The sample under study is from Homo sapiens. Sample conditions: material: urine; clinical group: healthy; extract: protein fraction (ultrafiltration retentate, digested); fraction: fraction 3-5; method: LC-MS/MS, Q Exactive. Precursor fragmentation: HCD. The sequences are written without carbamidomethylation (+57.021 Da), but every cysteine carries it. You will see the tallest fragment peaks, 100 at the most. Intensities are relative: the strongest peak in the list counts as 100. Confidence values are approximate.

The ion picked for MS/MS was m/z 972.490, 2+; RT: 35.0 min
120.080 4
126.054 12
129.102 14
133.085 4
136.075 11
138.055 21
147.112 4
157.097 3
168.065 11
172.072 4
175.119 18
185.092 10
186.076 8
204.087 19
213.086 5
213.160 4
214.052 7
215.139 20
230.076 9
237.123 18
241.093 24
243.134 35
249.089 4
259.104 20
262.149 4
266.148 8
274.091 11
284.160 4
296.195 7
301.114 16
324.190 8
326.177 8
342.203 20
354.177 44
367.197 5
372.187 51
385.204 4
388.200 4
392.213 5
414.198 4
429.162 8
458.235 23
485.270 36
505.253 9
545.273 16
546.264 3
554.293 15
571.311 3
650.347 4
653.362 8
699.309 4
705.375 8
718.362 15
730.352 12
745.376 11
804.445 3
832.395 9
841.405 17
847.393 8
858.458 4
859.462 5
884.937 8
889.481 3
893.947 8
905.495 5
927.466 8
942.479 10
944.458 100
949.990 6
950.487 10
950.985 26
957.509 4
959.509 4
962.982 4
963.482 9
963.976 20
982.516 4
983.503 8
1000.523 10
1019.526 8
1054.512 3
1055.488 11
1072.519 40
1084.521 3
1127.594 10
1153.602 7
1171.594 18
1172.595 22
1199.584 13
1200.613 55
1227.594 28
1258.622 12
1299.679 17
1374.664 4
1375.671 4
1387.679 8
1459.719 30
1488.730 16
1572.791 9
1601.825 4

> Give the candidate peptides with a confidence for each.
(carb)-GASLLCVKQPEGGVGWSR
Certainty: 0.99

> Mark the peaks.
y1 = 175.119 | y2 = 262.149 | y4 = 505.253 | y7 = 718.362 | y9 = 944.458 | y10 = 1072.519 | y11 = 1200.613 | y12 = 1299.679 | y12²⁺ = 650.347 | y13 = 1459.719 | y13²⁺ = 730.352 | y14 = 1572.791 | b2 = 172.072 | b3 = 259.104 | b4 = 372.187 | b5 = 485.270 | b9 = 1000.523 | y10-H2O = 1054.512 | y10-NH3 = 1055.488 | b3-H2O = 241.093 | b4-H2O = 354.177 | b9-H2O = 982.516 | b9-NH3 = 983.503 | precursor-H2O²⁺ = 963.482 | precursor-NH3²⁺ = 963.976 | int. GV-CO = 129.102 | int. GV = 157.097 | int. CVK = 388.200

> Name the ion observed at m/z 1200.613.
The m/z 1200.613 peak is y11, meaning the last 11 residues (KQPEGGVGWSR), charge 1+.